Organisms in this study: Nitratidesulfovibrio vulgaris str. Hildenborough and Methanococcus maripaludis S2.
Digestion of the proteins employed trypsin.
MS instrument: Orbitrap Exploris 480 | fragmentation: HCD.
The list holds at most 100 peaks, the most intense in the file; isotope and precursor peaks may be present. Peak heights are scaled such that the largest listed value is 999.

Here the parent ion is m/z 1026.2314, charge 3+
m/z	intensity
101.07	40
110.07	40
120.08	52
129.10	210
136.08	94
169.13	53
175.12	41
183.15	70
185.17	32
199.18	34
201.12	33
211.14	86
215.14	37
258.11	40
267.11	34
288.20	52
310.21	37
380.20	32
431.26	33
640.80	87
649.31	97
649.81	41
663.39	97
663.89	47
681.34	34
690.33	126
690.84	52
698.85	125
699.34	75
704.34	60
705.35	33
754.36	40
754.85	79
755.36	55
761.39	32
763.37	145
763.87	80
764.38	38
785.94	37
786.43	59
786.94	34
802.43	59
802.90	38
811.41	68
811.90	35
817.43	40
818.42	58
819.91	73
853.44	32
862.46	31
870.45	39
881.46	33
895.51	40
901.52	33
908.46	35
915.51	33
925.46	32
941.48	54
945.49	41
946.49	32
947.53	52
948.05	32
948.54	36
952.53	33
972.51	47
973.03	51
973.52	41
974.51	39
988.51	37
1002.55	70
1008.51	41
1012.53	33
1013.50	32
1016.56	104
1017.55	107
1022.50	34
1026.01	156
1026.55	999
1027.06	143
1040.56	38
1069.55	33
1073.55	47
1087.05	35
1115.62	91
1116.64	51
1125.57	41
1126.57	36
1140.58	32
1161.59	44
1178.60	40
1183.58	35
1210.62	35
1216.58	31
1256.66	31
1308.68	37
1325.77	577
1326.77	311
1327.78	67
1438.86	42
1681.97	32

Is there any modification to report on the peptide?
No.

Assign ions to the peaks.
1325.77: y(12)+
1326.77: y(12)+ M+1
129.10: y(1)-H2O+
763.37: b(14)++
690.33: b(13)-NH3++
698.85: b(13)++
1017.55: y(9)+ M+1
1016.56: y(9)+
649.31: b(12)++
663.39: y(12)++
1115.62: y(10)+
640.80: b(12)-NH3++
211.14: int. IP
763.87: b(14)++ M+1
754.85: b(14)-NH3++
699.34: b(13)++ M+1
819.91: b(15)++
183.15: int. IP-CO
811.41: b(15)-NH3++
1327.78: y(12)+ M+2
802.43: y(7)+
755.36: b(14)-NH3++ M+1
941.48: b(9)+
690.84: b(13)-NH3++ M+1
973.03: b(18)-NH3++
972.51: b(18)-H2O++
663.89: y(12)++ M+1
1438.86: y(13)+
973.52: b(18)-NH3++ M+1
258.11: b(2)+
754.36: b(14)-H2O++
101.07: a(1)+
870.45: b(8)+
310.21: int. PLV
215.14: int. TI
1183.58: b(11)+
811.90: b(15)-NH3++ M+1
431.26: y(4)+
1069.55: b(10)+
201.12: int. VT
915.51: y(8)+

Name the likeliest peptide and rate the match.
QEGAKENLAQNNVELIPLVTIEELGLNK (prob. 99%)

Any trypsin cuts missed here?
1, namely after K5.